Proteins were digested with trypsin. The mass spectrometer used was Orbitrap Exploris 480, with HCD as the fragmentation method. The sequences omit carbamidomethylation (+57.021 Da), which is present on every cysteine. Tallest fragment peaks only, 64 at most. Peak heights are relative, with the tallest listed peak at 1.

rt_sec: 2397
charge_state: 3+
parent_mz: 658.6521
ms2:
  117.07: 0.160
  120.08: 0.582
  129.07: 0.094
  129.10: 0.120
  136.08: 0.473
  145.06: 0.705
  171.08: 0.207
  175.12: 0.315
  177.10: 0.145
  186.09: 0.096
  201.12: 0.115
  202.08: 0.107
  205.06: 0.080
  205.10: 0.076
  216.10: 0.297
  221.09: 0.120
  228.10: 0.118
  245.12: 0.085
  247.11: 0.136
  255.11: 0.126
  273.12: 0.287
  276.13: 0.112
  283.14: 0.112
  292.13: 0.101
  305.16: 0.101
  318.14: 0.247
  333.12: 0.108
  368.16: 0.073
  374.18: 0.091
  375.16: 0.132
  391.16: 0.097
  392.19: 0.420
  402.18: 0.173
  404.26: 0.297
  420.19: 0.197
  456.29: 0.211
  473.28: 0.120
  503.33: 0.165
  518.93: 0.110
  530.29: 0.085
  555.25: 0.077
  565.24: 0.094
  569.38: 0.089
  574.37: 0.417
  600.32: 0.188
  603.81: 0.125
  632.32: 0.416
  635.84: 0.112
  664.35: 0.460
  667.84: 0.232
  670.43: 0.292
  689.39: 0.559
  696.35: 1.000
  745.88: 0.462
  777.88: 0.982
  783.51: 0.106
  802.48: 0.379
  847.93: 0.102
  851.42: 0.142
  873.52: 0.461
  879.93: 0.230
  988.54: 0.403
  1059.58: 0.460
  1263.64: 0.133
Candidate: SGAGFYGAGM[+15.9949]ADALDAVTKR
Confidence: high
Competing matches: nothing close
Mods: oxidation on M10; Elemental formula: C84H132N24O29S; Calculated monoisotopic mass: 1972.9313 Da; Matched intensity: 84%; Cleavages seen: 17 of 19; Neutral mass: 1972.934 Da; Residues whose order the peaks leave open: S1-G2, T18-K19
Labelled peaks:
- 117.07: a2
- 120.08: imm(F)
- 129.07: internal-GA
- 136.08: imm(Y)
- 145.06: b2
- 175.12: y1
- 177.10: internal-GF-CO
- 186.09: internal-GAG
- 201.12: internal-VT
- 205.06: internal-GM[+15.9949]
- 205.10: internal-GF
- 216.10: b3
- 221.09: internal-YG
- 245.12: a4
- 255.11: b4-H2O
- 273.12: b4
- 276.13: internal-AGF
- 292.13: internal-YGA
- 333.12: internal-GAGM[+15.9949]
- 368.16: internal-GFY
- 392.19: a5
- 402.18: b5-H2O
- 404.26: y3
- 420.19: b5
- 503.33: y4
- 530.29: y10^2
- 565.24: b6-H2O
- 574.37: y5
- 600.32: y12-CH4SO^2
- 603.81: y11^2
- 632.32: y12^2
- 635.84: y13-CH4SO^2
- 664.35: y14-CH4SO^2
- 667.84: y13^2
- 689.39: y6
- 696.35: y14^2
- 745.88: y15-CH4SO^2
- 777.88: y15^2
- 802.48: y7
- 847.93: y17-CH4SO^2
- 851.42: y16^2
- 873.52: y8
- 879.93: y17^2
- 988.54: y9
- 1059.58: y10
- 1263.64: y12